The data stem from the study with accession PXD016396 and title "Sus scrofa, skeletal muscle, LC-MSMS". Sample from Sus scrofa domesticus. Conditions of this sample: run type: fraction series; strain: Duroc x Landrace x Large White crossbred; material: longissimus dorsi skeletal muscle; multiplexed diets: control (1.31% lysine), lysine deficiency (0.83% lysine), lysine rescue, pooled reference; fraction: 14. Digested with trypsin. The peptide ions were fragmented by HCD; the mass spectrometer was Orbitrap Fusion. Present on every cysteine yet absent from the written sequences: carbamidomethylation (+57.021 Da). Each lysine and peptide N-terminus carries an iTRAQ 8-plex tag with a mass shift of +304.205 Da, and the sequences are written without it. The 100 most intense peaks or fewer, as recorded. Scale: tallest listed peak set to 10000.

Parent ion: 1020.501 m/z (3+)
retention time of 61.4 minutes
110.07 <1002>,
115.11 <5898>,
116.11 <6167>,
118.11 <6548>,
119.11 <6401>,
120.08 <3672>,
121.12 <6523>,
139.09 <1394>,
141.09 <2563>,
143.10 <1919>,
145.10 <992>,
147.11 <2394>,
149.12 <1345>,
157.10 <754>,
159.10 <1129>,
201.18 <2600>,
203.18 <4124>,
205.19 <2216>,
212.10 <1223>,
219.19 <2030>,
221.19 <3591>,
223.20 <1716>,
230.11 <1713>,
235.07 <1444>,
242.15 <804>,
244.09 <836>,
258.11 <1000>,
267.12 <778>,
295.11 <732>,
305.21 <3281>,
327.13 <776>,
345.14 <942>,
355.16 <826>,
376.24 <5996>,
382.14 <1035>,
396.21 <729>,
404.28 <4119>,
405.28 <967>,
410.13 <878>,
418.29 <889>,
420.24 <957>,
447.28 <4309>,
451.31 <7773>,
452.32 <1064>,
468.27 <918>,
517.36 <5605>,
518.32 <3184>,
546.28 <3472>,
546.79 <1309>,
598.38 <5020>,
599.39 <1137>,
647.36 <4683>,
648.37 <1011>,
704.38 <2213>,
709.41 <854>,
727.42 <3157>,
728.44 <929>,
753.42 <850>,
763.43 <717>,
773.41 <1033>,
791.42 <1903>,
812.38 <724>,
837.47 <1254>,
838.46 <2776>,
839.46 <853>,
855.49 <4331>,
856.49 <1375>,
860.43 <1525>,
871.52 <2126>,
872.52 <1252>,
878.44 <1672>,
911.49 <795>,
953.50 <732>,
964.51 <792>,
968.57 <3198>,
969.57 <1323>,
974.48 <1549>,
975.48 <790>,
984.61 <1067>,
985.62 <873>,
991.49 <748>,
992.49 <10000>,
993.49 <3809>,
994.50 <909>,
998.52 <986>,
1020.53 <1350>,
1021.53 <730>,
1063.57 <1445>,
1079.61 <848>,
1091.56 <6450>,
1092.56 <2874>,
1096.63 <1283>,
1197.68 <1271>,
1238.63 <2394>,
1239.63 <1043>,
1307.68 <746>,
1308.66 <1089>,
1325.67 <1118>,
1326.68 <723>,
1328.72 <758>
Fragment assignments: y1 = 451.31, y2 = 598.38, y3 = 727.42, y4 = 855.49, y5 = 968.57, y6 = 1096.63, y7 = 1197.68, b1 = 376.24, b2 = 447.28, b3 = 518.32, b4 = 647.36, b5 = 704.38, b6 = 791.42, b7 = 878.44, b8 = 992.49, b9 = 1091.56, b10 = 1238.63, b11 = 1325.67, y3-H2O = 709.41, y4-H2O = 837.47, y4-NH3 = 838.46, y6-NH3 = 1079.61, b6-H2O = 773.41, b7-H2O = 860.43, b8-H2O = 974.48, a9 = 1063.57, internal QT-H2O = 212.10, internal QT = 230.11, internal SM[+15.9949] = 235.07, internal QI = 242.15, internal DQ = 244.09, internal QE = 258.11, internal M[+15.9949]F-CO = 267.12, internal M[+15.9949]F = 295.11, internal DQT-H2O = 327.13, internal DQT = 345.14, internal FSM[+15.9949] = 382.14, internal M[+15.9949]FD = 410.13, reporter = 115.11, reporter = 116.11, reporter = 118.11, reporter = 119.11, reporter = 121.12, y1+i = 452.32, y2+i = 599.39, y4-NH3+i = 839.46, y4+i = 856.49, y5+i = 969.57, b8-H2O+i = 975.48, b8+i = 993.49, b9+i = 1092.56, b10+i = 1239.63, b11+i = 1326.68
First choice: AAAEGSSNVFSM[+15.9949]FDQTQIQEFK
Probability correct: 0.99
Modifications: oxidation on M12
Backbone bonds with an ion: 18 of 21
Stretches of unproven order: M12-Q15